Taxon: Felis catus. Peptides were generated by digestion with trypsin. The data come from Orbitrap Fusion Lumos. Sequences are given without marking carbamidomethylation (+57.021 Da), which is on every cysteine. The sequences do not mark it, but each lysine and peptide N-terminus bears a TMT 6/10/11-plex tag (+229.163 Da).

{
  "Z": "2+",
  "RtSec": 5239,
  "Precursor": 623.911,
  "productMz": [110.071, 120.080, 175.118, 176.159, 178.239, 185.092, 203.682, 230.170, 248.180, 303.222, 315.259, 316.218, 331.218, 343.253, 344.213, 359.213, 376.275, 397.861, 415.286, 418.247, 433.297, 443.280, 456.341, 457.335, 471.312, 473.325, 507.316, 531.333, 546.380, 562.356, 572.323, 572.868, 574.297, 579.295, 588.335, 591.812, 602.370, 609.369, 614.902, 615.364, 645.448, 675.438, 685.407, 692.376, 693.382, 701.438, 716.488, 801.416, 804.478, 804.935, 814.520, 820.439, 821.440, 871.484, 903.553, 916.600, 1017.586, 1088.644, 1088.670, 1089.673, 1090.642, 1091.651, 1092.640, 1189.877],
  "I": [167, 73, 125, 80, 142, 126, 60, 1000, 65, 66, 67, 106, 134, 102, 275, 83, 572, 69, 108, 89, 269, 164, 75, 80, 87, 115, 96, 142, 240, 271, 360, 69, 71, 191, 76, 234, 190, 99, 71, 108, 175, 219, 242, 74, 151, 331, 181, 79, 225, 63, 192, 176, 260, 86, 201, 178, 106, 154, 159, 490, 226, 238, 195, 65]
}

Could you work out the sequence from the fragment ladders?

The precursor sits at m/z 623.911 with charge 2+, so the neutral mass is 1245.807 Da.

Reading the y ions from the C-terminus, with water plus a proton (19.018) as the start:
y1 376.275: +357.257 = K(+229.16)
y2 433.297: +57.022 = G
y3 546.380: +113.083 = L/I
y4 645.448: +99.068 = V
y5 716.488: +71.040 = A
y7 916.600: +200.112 = maybe L/I + S, or T + V; order not shown
Gap between the last y ion and the whole peptide (MH+): 330.21 = T with the terminal +229.16

The b ladder begins at 1.007 (a proton) and is read from the N-terminus:
b1 331.218: +330.211 = T with the terminal +229.16
b2 418.247: +87.029 = S
b3 531.333: +113.086 = L/I
b4 602.370: +71.037 = A
b5 701.438: +99.068 = V
b6 814.520: +113.082 = L/I
Remaining mass between the last b ion and MH+ - H2O: 414.28 = maybe G + K(+229.16); order not shown

TSLAVLGK, calculated mass 1245.806 Da, is the peptide that was matched. The steps do not tell L from I, so the letters chosen there are not shown by the ladders.

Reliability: 99%
Peak labels: {"cleaved tag": 230.170, "a1": 303.222, "b1": 331.218, "y1": 376.275, "y6++": 415.286, "b2": 418.247, "y2": 433.297, "b3": 531.333, "y3": 546.380, "b4": 602.370, "precursor-H2O++": 614.902, "y4": 645.448, "b5": 701.438, "y5": 716.488, "b6": 814.520, "y7": 916.600}